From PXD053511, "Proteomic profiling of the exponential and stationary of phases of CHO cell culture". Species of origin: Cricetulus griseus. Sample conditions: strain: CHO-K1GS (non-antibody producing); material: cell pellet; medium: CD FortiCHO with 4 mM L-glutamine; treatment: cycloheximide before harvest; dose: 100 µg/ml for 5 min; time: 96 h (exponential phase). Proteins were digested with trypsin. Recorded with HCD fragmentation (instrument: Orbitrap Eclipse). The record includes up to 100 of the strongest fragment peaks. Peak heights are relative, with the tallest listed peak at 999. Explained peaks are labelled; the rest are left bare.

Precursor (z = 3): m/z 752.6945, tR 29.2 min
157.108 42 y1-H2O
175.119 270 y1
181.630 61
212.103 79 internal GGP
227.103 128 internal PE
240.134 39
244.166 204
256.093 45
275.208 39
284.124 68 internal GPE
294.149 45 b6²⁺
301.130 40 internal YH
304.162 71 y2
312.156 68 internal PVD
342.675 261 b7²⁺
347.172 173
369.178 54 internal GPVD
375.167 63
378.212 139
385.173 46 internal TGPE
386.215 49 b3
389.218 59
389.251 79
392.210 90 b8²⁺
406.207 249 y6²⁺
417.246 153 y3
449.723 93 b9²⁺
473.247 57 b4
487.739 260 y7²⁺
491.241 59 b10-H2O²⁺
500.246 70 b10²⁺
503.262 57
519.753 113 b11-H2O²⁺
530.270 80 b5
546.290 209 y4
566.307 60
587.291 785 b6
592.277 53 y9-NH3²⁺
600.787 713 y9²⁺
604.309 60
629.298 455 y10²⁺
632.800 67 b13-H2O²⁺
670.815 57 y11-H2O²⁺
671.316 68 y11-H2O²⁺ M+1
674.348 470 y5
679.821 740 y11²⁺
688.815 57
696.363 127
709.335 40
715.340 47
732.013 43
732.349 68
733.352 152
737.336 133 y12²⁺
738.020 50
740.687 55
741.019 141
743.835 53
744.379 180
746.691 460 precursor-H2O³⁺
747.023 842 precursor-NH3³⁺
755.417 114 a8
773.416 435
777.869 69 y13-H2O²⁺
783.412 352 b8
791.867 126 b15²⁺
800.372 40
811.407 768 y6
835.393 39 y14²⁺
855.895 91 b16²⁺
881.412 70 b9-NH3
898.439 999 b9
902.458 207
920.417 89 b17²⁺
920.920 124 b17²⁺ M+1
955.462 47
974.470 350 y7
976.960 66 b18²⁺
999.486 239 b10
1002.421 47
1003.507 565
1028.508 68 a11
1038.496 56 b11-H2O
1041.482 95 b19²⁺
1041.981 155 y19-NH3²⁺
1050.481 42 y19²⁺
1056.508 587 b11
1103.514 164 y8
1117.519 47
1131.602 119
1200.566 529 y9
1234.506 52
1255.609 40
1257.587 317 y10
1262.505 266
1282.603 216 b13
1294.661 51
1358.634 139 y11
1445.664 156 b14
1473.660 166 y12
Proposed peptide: RQTSGGPVDTGPEYHQELER [near certain]
PTMs: none
Formula: C94H146N30O35
Error: +2.2 ppm
Matched intensity: 77%
Bond coverage: 18 of 19
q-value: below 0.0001
Measured neutral mass: 2255.062 Da